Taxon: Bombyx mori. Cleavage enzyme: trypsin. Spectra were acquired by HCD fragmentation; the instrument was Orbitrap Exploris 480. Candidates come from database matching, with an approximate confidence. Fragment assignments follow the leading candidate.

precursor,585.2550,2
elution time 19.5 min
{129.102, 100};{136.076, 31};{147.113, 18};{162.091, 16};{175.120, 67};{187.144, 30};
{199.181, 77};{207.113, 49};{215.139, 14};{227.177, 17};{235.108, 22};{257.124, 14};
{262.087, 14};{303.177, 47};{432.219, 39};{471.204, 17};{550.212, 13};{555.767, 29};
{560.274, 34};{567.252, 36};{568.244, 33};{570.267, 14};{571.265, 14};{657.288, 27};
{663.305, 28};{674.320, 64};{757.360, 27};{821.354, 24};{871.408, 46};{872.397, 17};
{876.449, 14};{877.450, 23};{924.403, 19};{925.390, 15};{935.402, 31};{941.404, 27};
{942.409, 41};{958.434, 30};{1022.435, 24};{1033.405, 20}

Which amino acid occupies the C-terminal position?
It is arginine (R).

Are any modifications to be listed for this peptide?
Modified: yes (oxidation on M4).

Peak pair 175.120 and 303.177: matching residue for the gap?
Taking the difference yields 128.057, in agreement with glutamine (Q), residue mass 128.059.

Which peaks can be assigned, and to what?
175.120,y1
207.113,a2
235.108,b2
303.177,y2
432.219,y3
560.274,y4
657.288,y5-NH3
674.320,y5
757.360,y6-CH4SO
821.354,y6
935.402,y7
958.434,y8-CH4SO
1022.435,y8

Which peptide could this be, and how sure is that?
FSNM[+15.9949]NQEQR - near certain, 99%